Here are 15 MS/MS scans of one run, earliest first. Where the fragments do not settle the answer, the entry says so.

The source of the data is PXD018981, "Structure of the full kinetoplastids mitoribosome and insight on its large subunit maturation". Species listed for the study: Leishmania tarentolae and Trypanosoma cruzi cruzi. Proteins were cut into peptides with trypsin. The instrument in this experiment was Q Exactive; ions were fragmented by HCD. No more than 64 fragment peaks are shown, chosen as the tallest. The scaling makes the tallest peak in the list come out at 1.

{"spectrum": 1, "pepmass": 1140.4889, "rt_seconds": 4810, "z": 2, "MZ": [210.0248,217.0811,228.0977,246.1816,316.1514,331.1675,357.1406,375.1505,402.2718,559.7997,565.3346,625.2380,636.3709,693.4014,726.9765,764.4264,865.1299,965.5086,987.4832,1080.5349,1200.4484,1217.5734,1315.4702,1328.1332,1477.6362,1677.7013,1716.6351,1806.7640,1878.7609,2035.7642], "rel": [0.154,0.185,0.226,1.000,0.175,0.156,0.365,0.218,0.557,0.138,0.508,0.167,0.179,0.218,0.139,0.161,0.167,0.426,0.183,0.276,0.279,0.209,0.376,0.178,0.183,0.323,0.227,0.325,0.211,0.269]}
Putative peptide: GTSEVESNC[Carbamidomethyl]VDDSNAGAYGVVK + a sodium ion in place of a proton (+21.982 Da) (site open)
Confidence: probable, 90%
Source protein: Large ribosomal subunit protein uL29m (LtaPh_0402500, A0A640K7U3)
Taxon: Leishmania tarentolae
Annotated peaks: {"217.0811": "int(SE)", "228.0977": "b3-18", "246.1816": "y2", "316.1514": "int(SEV)", "357.1406": "b4-18", "375.1505": "b4", "402.2718": "y4", "565.3346": "y5", "636.3709": "y6", "693.4014": "y7", "764.4264": "y8", "965.5086": "y10", "1080.5349": "y11", "1200.4484": "b11", "1315.4702": "b12", "1677.7013": "y16", "1806.7640": "y17"}

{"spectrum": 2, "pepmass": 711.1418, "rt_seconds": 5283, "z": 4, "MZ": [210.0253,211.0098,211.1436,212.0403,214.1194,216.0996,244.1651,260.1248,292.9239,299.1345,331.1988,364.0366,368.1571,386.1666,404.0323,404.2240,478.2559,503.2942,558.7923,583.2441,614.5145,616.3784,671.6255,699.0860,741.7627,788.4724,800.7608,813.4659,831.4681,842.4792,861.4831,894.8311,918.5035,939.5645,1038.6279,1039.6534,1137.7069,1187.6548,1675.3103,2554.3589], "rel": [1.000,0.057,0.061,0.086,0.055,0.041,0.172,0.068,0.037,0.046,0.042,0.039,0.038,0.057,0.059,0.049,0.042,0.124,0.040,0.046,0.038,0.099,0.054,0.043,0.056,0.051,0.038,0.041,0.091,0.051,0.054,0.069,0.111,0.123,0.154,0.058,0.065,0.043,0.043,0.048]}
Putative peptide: TGTGSSQGAPQRHPLEVVVLERPLSPK selected as M+1
Confidence: probable, 90%
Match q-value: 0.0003
Source protein: Uncharacterized protein (LtaPh_2716000, A0A640KLB1)
Taxon: Leishmania tarentolae
Annotated peaks: {"216.0996": "int(GTG)", "244.1651": "y2", "260.1248": "b3", "299.1345": "b4-18", "331.1988": "y3", "386.1666": "b5-18", "788.4724": "y14^2", "894.8311": "y25^3", "939.5645": "y8", "1038.6279": "y9", "1137.7069": "y10"}

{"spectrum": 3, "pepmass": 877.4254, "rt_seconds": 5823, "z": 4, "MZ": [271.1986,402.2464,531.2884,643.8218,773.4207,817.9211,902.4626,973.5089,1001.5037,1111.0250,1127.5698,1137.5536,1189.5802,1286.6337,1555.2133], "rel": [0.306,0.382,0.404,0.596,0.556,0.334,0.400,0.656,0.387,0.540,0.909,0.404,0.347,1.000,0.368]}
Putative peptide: LSEEELRAQAHAADLQLNDDPSEAENKEQVR selected as M+1
Confidence: likely, 65%
Other candidates: LSEEELRAQAHAADLQLN[Deamidated]DDPSEAENKEQVR - unlikely, 20%
The extra dalton could be deamidation or an isotope peak.
Source protein: DUF4460 domain-containing protein (LtaPh_2619800, A0A640KJ79)
Taxon: Leishmania tarentolae
Annotated peaks for the first candidate: {"402.2464": "y3", "531.2884": "y4", "643.8218": "y11^2", "773.4207": "y6", "902.4626": "y7", "973.5089": "y8", "1127.5698": "b10", "1189.5802": "y10", "1286.6337": "y11"}

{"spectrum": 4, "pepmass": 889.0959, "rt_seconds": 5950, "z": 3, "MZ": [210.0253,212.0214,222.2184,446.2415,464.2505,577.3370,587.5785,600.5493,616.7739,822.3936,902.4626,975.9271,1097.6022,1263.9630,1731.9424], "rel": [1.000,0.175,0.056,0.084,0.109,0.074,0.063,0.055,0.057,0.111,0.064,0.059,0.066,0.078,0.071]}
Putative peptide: ATKYIHGMPHNMGQLYSYHRPY selected as M+1
Confidence: possible, 60%
Annotated peaks: {"446.2415": "b4-18", "464.2505": "b4", "577.3370": "b5", "822.3936": "y6", "902.4626": "b8", "975.9271": "y16^2"}

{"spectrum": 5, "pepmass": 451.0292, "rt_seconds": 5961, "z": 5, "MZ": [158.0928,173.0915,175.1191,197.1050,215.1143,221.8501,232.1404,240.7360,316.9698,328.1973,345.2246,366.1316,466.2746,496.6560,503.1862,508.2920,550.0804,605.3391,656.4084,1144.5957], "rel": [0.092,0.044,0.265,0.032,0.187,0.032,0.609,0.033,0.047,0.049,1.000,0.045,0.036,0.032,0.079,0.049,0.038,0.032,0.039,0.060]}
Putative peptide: NGHRVTHDLIHSYDPYIGR selected as M+1
Confidence: possible, 60%
Other candidates: N[Deamidated]GHRVTHDLIHSYDPYIGR - unlikely, 30%
The extra dalton could be deamidation or an isotope peak.
Source protein: Uncharacterized protein (LtaPh_1507700, A0A640KDV4)
Taxon: Leishmania tarentolae
Annotated peaks for the first candidate: {"158.0928": "y1-17", "175.1191": "y1", "215.1143": "y2-17", "232.1404": "y2", "328.1973": "y3-17", "345.2246": "y3", "366.1316": "int(SYD)", "503.1862": "int(HSYD)", "508.2920": "y4", "605.3391": "y5"}

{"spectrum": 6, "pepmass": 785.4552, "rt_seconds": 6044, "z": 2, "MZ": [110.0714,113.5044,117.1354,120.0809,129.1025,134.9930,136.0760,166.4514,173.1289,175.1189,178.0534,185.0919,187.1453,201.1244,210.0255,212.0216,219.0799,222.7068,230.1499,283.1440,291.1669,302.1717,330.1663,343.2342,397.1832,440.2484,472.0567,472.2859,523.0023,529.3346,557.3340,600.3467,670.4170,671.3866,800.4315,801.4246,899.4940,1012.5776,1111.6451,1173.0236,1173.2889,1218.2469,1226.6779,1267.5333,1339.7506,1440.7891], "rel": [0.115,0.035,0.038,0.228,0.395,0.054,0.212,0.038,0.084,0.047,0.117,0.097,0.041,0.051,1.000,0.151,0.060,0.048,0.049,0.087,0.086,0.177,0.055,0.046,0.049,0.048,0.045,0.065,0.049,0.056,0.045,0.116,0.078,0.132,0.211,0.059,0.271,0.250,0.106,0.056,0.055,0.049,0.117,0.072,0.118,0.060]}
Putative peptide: KTLDVLVEAGAPLSR selected as M+1
Confidence: confident, 99%
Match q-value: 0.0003
Source protein: Pentacotripeptide-repeat region of PRORP domain-containing protein (LtaPh_1809200, A0A640KFG6)
Taxon: Leishmania tarentolae
Annotated peaks: {"175.1189": "y1", "230.1499": "b2", "330.1663": "int(TLD)", "343.2342": "b3", "440.2484": "b4-18", "472.2859": "y4", "529.3346": "a5", "557.3340": "b5", "600.3467": "y6", "670.4170": "b6", "671.3866": "y7", "800.4315": "y8", "899.4940": "y9", "1012.5776": "y10", "1111.6451": "y11", "1226.6779": "y12", "1339.7506": "y13", "1440.7891": "y14"}

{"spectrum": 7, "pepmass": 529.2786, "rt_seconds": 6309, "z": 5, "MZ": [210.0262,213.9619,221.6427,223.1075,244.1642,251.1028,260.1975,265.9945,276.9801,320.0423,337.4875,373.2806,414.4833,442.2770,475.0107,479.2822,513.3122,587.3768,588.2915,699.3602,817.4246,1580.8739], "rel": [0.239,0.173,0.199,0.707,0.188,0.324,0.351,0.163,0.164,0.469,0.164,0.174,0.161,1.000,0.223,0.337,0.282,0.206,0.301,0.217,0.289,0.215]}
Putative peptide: YSPTIHQVHRDFKYELNAPIGR selected as M+1
Confidence: possible, 60%
Annotated peaks: {"221.6427": "y4^2", "223.1075": "a2", "251.1028": "b2", "442.2770": "y4", "513.3122": "y5"}

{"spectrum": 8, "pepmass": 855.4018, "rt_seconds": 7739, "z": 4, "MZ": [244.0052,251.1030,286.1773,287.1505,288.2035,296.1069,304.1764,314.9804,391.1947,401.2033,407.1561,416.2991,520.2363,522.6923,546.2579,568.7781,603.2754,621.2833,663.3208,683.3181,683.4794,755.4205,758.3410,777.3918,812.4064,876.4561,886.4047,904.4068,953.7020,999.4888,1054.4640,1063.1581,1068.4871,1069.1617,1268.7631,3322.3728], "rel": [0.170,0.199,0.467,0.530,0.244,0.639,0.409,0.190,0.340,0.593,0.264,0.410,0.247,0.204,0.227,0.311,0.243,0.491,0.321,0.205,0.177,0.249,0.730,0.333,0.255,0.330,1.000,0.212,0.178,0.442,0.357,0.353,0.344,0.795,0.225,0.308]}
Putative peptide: TLADYGIDEFTRIDAIEENDHLQHTESER selected as M+1
Confidence: probable, 90%
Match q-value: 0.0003
Source protein: Ubiquitin-like domain-containing protein (LtaPh_2522800, A0A640KJV3)
Taxon: Leishmania tarentolae
Annotated peaks: {"286.1773": "b3", "391.1947": "y3", "401.2033": "b4", "407.1561": "int(ADYG)", "520.2363": "y4", "546.2579": "b5-18", "568.7781": "y9^2", "603.2754": "y15^3", "621.2833": "b6", "683.3181": "y11^2", "758.3410": "y6", "886.4047": "y7", "904.4068": "y15^2", "999.4888": "y8", "1068.4871": "y27^3"}

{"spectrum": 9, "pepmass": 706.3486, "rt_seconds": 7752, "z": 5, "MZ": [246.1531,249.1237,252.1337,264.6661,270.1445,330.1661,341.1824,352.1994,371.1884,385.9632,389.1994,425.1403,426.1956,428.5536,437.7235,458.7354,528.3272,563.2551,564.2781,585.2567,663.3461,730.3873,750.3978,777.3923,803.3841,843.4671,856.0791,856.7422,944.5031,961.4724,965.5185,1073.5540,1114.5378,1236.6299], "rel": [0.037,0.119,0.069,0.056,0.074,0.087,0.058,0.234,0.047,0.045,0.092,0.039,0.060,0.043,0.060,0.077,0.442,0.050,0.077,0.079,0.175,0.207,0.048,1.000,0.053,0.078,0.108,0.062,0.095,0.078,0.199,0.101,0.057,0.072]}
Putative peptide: TLHPDVNPSPTAAEDFAEAKQAYETLSDPQKR selected as M+1
Confidence: probable, 90%
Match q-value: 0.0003
Source protein: Chaperone protein DNAJ, putative (LtaPh_0409100, A0A640K813)
Taxon: Leishmania tarentolae
Annotated peaks: {"252.1337": "int(PTA-18)", "264.6661": "y4^2", "270.1445": "int(PTA)", "341.1824": "int(PTAA)", "352.1994": "b3", "389.1994": "b7^2", "426.1956": "int(PDVN)", "437.7235": "b8^2", "528.3272": "y4", "564.2781": "b5", "663.3461": "b6", "730.3873": "y6", "777.3923": "b7", "843.4671": "y7", "856.0791": "y23^3", "944.5031": "y8", "961.4724": "b9", "1073.5540": "y9", "1236.6299": "y10"}

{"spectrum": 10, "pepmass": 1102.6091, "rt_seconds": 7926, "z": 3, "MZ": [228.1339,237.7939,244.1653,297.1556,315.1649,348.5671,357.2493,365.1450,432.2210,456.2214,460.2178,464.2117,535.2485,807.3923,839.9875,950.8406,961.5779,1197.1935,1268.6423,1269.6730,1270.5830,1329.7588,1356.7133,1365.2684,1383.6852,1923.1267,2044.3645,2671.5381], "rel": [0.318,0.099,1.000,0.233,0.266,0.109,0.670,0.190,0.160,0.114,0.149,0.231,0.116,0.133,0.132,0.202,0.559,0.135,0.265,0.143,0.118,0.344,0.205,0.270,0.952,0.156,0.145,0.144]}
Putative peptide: INSYVATYKLDDPQWRPLLLPEVHVLPK selected as M+1
Confidence: probable, 90%
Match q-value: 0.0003
Source protein: Uncharacterized protein (LtaPh_1503300, A0A640KHI2)
Taxon: Leishmania tarentolae
Annotated peaks: {"228.1339": "b2", "244.1653": "y2", "297.1556": "b3-18", "315.1649": "b3", "357.2493": "y3", "365.1450": "int(NSY)", "460.2178": "b4-18", "464.2117": "int(NSYV)", "961.5779": "y16^2", "1197.1935": "y20^2", "1268.6423": "b11", "1356.7133": "b23^2", "1383.6852": "b12"}

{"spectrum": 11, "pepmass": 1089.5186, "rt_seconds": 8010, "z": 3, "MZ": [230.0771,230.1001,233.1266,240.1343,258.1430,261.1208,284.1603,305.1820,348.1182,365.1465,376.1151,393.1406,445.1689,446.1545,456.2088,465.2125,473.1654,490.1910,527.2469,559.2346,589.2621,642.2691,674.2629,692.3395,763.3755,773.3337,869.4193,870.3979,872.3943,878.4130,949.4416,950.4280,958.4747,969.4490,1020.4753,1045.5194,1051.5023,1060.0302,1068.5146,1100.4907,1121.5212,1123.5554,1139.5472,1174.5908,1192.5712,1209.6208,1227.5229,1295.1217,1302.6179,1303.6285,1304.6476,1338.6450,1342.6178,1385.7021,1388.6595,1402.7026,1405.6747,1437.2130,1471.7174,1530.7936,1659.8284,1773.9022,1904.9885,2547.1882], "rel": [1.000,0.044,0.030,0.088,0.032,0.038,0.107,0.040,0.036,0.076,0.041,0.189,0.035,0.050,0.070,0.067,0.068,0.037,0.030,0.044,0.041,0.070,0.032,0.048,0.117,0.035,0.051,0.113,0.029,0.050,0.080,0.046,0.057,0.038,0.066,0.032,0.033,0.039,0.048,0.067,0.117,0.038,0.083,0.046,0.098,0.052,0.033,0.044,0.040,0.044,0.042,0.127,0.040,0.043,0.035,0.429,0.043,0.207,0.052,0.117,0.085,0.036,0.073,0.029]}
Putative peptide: DNYPVSGDADIDVMLEKPIATAADANLC[Carbamidomethyl]SAK selected as M+2
Confidence: confident, 99%
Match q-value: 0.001
Source protein: DUF4139 domain-containing protein (LtaPh_3010400, A0A640KT96)
Taxon: Leishmania tarentolae
Annotated peaks: {"230.0771": "b2", "233.1266": "int(YP-28)", "240.1343": "int(EK-18)", "258.1430": "int(EK)", "261.1208": "int(YP)", "284.1603": "int(PVS)", "305.1820": "y3", "365.1465": "a3", "376.1151": "b3-17", "393.1406": "b3", "456.2088": "int(PVSGD)", "465.2125": "y4", "473.1654": "b4-17", "490.1910": "b4", "527.2469": "int(PVSGDA)", "589.2621": "b5", "692.3395": "y6", "763.3755": "y7", "949.4416": "y9", "1020.4753": "y10", "1121.5212": "y11", "1192.5712": "y12", "1295.1217": "y25^2", "1338.6450": "y26^2", "1402.7026": "y14", "1530.7936": "y15", "1659.8284": "y16"}

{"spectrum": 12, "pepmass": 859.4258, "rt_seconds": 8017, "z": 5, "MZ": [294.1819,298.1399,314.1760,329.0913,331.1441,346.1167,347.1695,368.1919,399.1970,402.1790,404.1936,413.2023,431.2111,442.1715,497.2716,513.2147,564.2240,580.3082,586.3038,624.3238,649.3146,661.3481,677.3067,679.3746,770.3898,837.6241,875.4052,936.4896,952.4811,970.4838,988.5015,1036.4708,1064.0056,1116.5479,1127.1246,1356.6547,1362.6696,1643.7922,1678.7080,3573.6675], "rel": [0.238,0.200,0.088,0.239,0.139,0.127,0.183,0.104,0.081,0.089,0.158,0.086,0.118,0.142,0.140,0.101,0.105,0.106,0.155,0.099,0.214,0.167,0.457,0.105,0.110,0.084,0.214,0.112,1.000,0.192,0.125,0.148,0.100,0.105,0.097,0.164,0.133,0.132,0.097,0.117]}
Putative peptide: AFQGC[Carbamidomethyl]LPTIGQTVSLTEVTYGKEIHSVEMYPGHGGVIC[Carbamidomethyl]R selected as M+1
Confidence: possible, 60%
Annotated peaks: {"331.1441": "int(GC[Carbamidomethyl]L)", "346.1167": "int(QGC[Carbamidomethyl])", "347.1695": "b3", "404.1936": "b4", "431.2111": "y3-17", "497.2716": "int(PTIGQ)", "564.2240": "b5", "649.3146": "a6", "661.3481": "y6", "677.3067": "b6", "875.4052": "b8", "952.4811": "y9", "970.4838": "b9-18", "988.5015": "b9", "1356.6547": "b13-17", "1643.7922": "y30-18^2"}

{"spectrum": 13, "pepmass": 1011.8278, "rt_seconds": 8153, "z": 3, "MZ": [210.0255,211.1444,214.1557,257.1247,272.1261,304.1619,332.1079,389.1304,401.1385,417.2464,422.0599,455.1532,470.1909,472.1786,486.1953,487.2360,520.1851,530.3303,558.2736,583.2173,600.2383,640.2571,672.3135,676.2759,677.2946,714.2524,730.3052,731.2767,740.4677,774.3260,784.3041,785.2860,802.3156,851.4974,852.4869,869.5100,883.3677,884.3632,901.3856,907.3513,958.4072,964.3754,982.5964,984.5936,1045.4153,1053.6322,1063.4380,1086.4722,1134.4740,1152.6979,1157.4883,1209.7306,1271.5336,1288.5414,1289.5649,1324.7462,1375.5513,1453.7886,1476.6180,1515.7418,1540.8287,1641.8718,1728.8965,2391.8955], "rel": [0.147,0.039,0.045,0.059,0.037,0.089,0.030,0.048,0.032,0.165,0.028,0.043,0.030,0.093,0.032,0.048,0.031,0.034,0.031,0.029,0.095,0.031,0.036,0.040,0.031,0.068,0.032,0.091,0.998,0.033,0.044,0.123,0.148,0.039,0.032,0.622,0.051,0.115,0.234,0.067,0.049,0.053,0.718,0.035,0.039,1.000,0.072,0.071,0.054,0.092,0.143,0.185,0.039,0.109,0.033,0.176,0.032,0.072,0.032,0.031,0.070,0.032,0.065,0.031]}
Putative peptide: NDGGGAQMAVGQAM[Oxidation]STSEDGVALEPLLLER selected as M+1
Confidence: probable, 90%
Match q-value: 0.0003
Source protein: Pentacotripeptide-repeat region of PRORP domain-containing protein (LtaPh_1809200, A0A640KFG6)
Taxon: Leishmania tarentolae
Annotated peaks: {"211.1444": "int(PL)", "257.1247": "int(GAQ)", "272.1261": "int(DGV)", "304.1619": "y2", "332.1079": "int(SED)", "389.1304": "int(SEDG)", "401.1385": "b5", "417.2464": "y3", "455.1532": "b6-17", "472.1786": "b6", "530.3303": "y4", "583.2173": "b7-17", "600.2383": "b7", "714.2524": "b8-17", "731.2767": "b8", "740.4677": "y6", "774.3260": "a9", "784.3041": "b9-18", "785.2860": "b9-17", "802.3156": "b9", "851.4974": "y7-18", "852.4869": "y7-17", "869.5100": "y7", "883.3677": "b10-18", "884.3632": "b10-17", "901.3856": "b10", "958.4072": "b11", "982.5964": "y8", "1053.6322": "y9", "1086.4722": "b12", "1152.6979": "y10", "1209.7306": "y11", "1324.7462": "y12", "1453.7886": "y13", "1540.8287": "y14", "1641.8718": "y15", "1728.8965": "y16"}

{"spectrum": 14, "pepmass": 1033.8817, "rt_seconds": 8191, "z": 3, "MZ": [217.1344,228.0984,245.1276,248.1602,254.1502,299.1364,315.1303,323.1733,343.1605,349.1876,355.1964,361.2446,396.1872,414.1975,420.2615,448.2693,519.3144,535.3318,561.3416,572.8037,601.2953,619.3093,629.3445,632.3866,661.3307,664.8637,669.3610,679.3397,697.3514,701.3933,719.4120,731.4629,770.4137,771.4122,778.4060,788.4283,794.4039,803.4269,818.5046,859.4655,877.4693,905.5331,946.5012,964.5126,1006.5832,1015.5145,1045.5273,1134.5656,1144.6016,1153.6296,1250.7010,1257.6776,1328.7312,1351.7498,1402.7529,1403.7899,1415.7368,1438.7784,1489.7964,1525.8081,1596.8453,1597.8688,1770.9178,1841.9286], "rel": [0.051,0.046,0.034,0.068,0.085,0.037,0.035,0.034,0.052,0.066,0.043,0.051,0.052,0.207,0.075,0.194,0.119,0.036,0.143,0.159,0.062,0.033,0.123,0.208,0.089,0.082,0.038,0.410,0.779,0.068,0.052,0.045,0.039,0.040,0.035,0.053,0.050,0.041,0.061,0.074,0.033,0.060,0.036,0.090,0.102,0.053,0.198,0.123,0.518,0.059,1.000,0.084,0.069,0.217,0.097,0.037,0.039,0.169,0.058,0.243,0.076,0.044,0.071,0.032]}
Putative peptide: APSGTPSVPPPGVLASSASSTPFTSSVLASLTK selected as M+1
Confidence: confident, 98%
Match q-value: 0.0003
Source protein: Uncharacterized protein (LtaPh_3011300, A0A640KT38)
Taxon: Leishmania tarentolae
Annotated peaks: {"217.1344": "int(PF-28)", "245.1276": "int(PF)", "248.1602": "y2", "254.1502": "int(PGV)", "343.1605": "int(PSGT)", "349.1876": "int(PPPG)", "361.2446": "y3", "396.1872": "b5-18", "414.1975": "b5", "448.2693": "y4", "519.3144": "y5", "561.3416": "int(PPPGVL)", "619.3093": "int(PFTSSV)", "632.3866": "y6", "669.3610": "a8", "679.3397": "b8-18", "697.3514": "b8", "731.4629": "y7", "794.4039": "b9", "818.5046": "y8", "905.5331": "y9", "1006.5832": "y10", "1045.5273": "b12", "1144.6016": "b13", "1153.6296": "y11", "1250.7010": "y12", "1257.6776": "b14", "1328.7312": "b15", "1351.7498": "y13", "1415.7368": "b16", "1438.7784": "y14", "1525.8081": "y15", "1596.8453": "y16", "1770.9178": "y18", "1841.9286": "y19"}

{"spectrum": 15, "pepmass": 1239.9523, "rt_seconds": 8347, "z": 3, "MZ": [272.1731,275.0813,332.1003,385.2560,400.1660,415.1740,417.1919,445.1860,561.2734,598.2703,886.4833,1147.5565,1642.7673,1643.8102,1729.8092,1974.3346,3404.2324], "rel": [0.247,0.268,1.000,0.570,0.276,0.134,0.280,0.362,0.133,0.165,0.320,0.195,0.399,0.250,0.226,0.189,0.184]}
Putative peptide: C[Carbamidomethyl]NGILGLPANQLQHVC[Carbamidomethyl]VLSPTQEWDLLC[Carbamidomethyl]DLPR selected as M+1
Confidence: probable, 90%
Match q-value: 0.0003
Source protein: Uncharacterized protein (LtaPh_3317300, A0A640KWM2)
Taxon: Leishmania tarentolae
Annotated peaks: {"272.1731": "y2", "275.0813": "b2", "332.1003": "b3", "385.2560": "y3", "417.1919": "a4", "445.1860": "b4", "598.2703": "b6-17", "886.4833": "y7", "1642.7673": "y13", "1729.8092": "y14"}